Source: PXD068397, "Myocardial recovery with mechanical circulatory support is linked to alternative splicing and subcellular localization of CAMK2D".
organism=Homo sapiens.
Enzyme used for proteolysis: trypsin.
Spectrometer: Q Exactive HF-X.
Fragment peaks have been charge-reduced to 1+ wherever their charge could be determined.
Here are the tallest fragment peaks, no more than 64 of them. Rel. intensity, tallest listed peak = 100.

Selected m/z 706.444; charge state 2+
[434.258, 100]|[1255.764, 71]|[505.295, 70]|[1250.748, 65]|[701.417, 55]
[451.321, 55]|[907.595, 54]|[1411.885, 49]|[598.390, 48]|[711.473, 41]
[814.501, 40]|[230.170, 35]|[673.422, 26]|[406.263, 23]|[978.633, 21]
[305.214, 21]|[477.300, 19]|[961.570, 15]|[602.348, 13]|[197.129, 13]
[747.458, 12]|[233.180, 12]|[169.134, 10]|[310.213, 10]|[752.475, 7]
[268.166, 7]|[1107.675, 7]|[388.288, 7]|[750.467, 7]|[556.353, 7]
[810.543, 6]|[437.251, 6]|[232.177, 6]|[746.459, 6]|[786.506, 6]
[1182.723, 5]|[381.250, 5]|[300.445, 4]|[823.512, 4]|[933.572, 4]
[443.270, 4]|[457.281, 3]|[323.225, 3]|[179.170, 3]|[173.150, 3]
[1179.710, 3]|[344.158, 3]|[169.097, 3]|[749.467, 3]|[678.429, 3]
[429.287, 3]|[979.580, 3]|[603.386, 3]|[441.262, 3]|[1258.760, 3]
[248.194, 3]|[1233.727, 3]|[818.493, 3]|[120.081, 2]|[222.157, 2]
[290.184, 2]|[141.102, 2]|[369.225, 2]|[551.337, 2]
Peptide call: (+304.21)-EAPVLFK(+304.21) (confident)
PTMs: a TMTpro tag on the N-terminus and a TMTpro tag on K7
Formula: C55[13C]14H112N10[15N]4O16
Calculated mass: 1410.8732 Da
Explained intensity: 70%
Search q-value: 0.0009
Taxon: Homo sapiens
Neutral mass: 1410.873 Da
Marked peaks:
[434.258, 100] (b1)|[1255.764, 71] (unassigned)|[505.295, 70] (b2)|[1250.748, 65] (unassigned)|[701.417, 55] (b4)
[451.321, 55] (y1)|[907.595, 54] (y5)|[1411.885, 49] (parent)|[598.390, 48] (y2)|[711.473, 41] (y3)
[814.501, 40] (b5)|[230.170, 35] (unassigned)|[673.422, 26] (a4)|[406.263, 23] (a1)|[978.633, 21] (y6)
[305.214, 21] (cleaved tag)|[477.300, 19] (a2)|[961.570, 15] (b6)|[602.348, 13] (b3)|[197.129, 13] (internal-PV)
[747.458, 12] (unassigned)|[233.180, 12] (unassigned)|[169.134, 10] (internal-PV-CO)|[310.213, 10] (internal-PVL)|[752.475, 7] (unassigned)
[268.166, 7] (internal-APV)|[1107.675, 7] (unassigned)|[388.288, 7] (unassigned)|[750.467, 7] (unassigned)|[556.353, 7] (unassigned)
[810.543, 6] (y4)|[437.251, 6] (unassigned)|[232.177, 6] (unassigned)|[746.459, 6] (unassigned)|[786.506, 6] (a5)
[1182.723, 5] (unassigned)|[381.250, 5] (internal-APVL)|[300.445, 4] (unassigned)|[823.512, 4] (unassigned)|[933.572, 4] (a6)
[443.270, 4] (unassigned)|[457.281, 3] (internal-PVLF)|[323.225, 3] (unassigned)|[179.170, 3] (unassigned)|[173.150, 3] (unassigned)
[1179.710, 3] (unassigned)|[344.158, 3] (unassigned)|[169.097, 3] (internal-AP)|[749.467, 3] (unassigned)|[678.429, 3] (unassigned)
[429.287, 3] (unassigned)|[979.580, 3] (unassigned)|[603.386, 3] (unassigned)|[441.262, 3] (unassigned)|[1258.760, 3] (unassigned)
[248.194, 3] (unassigned)|[1233.727, 3] (unassigned)|[818.493, 3] (unassigned)|[120.081, 2] (F immonium)|[222.157, 2] (unassigned)
[290.184, 2] (unassigned)|[141.102, 2] (internal-AP-CO)|[369.225, 2] (unassigned)|[551.337, 2] (unassigned)